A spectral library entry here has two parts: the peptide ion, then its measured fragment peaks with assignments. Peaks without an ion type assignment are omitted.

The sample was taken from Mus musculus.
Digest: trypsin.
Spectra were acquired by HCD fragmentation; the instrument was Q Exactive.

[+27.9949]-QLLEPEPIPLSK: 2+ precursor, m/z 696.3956
pic 157.06 intensité 10 (b1);
pic 173.13 intensité 2 (int(LS-CO));
pic 183.15 intensité 18 (int(PI-CO));
pic 199.11 intensité 12 (int(EP-CO));
pic 199.18 intensité 15 (int(LL-CO));
pic 201.12 intensité 4 (int(LS));
pic 211.14 intensité 13 (int(PI));
pic 215.14 intensité 3 (int(LE-CO));
pic 216.13 intensité 6 (y2-H2O);
pic 227.10 intensité 25 (int(EP));
pic 227.18 intensité 7 (int(LL));
pic 234.14 intensité 23 (y2);
pic 242.15 intensité 30 (a2);
pic 243.13 intensité 13 (int(LE));
pic 252.13 intensité 8 (b2-H2O);
pic 270.14 intensité 100 (b2);
pic 298.18 intensité 9 (int(PLS));
pic 324.16 intensité 14 (int(PEP));
pic 347.23 intensité 2 (y3);
pic 355.23 intensité 3 (a3);
pic 383.23 intensité 14 (b3);
pic 426.27 intensité 7 (y4-H2O);
pic 437.24 intensité 6 (int(PEPI));
pic 444.28 intensité 81 (y4);
pic 494.26 intensité 6 (b4-H2O);
pic 654.42 intensité 23 (y6);
pic 880.51 intensité 25 (y8)
P(correct): 0.90

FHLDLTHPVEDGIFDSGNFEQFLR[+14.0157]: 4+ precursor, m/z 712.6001
pic 169.13 intensité 8 (int(PV-CO));
pic 172.07 intensité 7 (int(GN));
pic 172.11 intensité 8 (y1-NH3);
pic 175.07 intensité 4 (int(DS-CO));
pic 185.06 intensité 6 (int(DS-H2O));
pic 189.13 intensité 29 (y1);
pic 197.13 intensité 6 (int(PV));
pic 203.07 intensité 4 (int(DS));
pic 235.11 intensité 4 (int(FD-CO));
pic 257.14 intensité 24 (a2);
pic 259.10 intensité 5 (int(SGN));
pic 263.10 intensité 21 (int(FD));
pic 277.12 intensité 5 (int(FE));
pic 285.13 intensité 100 (b2);
pic 285.19 intensité 4 (y2-NH3);
pic 302.22 intensité 17 (y2);
pic 398.22 intensité 18 (b3);
pic 449.29 intensité 26 (y3);
pic 498.22 intensité 6 (int(PVEDG));
pic 513.25 intensité 5 (b4);
pic 560.32 intensité 8 (y4-NH3);
pic 577.34 intensité 47 (y4);
pic 688.38 intensité 8 (y5-H2O);
pic 706.39 intensité 54 (y5);
pic 836.44 intensité 4 (y6-NH3);
pic 846.43 intensité 5 (b7-H2O);
pic 853.46 intensité 21 (y6);
pic 864.44 intensité 8 (b7);
pic 967.49 intensité 15 (y7);
pic 1024.51 intensité 5 (y8);
pic 1094.54 intensité 5 (y9-NH3);
pic 1111.56 intensité 6 (y9);
pic 1209.55 intensité 6 (y10-NH3);
pic 1226.57 intensité 7 (y10);
pic 1474.73 intensité 5 (b13)
P(correct): 0.90